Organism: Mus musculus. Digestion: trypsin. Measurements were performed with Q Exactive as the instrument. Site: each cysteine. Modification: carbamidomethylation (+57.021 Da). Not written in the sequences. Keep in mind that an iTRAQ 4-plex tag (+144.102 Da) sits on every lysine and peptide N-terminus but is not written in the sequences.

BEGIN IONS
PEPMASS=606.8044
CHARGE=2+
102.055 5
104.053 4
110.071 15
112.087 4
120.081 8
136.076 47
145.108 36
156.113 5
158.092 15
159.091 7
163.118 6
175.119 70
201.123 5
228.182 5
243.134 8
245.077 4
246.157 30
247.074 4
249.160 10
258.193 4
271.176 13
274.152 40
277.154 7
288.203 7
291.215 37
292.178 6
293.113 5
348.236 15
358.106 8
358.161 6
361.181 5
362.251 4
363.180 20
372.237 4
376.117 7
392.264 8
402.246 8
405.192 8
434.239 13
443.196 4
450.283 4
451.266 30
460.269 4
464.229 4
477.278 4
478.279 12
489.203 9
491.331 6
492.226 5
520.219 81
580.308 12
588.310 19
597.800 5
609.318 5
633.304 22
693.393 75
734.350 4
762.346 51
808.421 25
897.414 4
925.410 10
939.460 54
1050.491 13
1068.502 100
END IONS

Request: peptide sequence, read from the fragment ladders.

The precursor's neutral mass is 1211.594 Da, given m/z 606.8044 and charge 2+.

Stepping through the y ions from the C-terminus, beginning from water plus a proton (19.018):
y1 175.119: +156.101 = R
y2 288.203: +113.084 = L/I
y3 451.266: +163.063 = Y
y4 580.308: +129.042 = E
y5 693.393: +113.085 = L/I
y6 808.421: +115.028 = D
y7 939.460: +131.039 = M
Intact peptide (MH+) less the final y ion: 273.14 = E with the terminal +144.10

b series | from N-terminus | start H+ (1.007):
b1 274.152: +273.145 = E with the terminal +144.10
b2 405.192: +131.040 = M
b3 520.219: +115.027 = D
b4 633.304: +113.085 = L/I
b5 762.346: +129.042 = E
b6 925.410: +163.064 = Y
Spacing between the final b ion and MH+ minus water: 269.18 = a gap (could be L/I + R, in either order)

matched_peptide = EMDIEYIR; calculated_mass = 1211.598 Da. The mass differences alone cannot distinguish L from I.

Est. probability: 0.99
Interpreted peaks: y1 = 175.12 | y2 = 288.20 | y3 = 451.27 | y4 = 580.31 | y5 = 693.39 | y6 = 808.42 | y7 = 939.46 | b1 = 274.15 | b2 = 405.19 | b3 = 520.22 | b4 = 633.30 | b5 = 762.35 | b6 = 925.41 | y1-NH3 = 158.09 | y2-NH3 = 271.18 | y3-NH3 = 434.24 | a1 = 246.16 | a3 = 492.23 | a5 = 734.35 | a6 = 897.41 | parent-H2O²⁺ = 597.80 | internal IE = 243.13 | internal MD = 247.07 | internal YI-CO = 249.16 | internal YI = 277.15 | internal EY = 293.11 | internal DIE = 358.16 | internal MDIE = 489.20 | E immonium = 102.06 | M immonium = 104.05 | R-NH3 immonium = 112.09 | Y immonium = 136.08 | tag ion = 145.11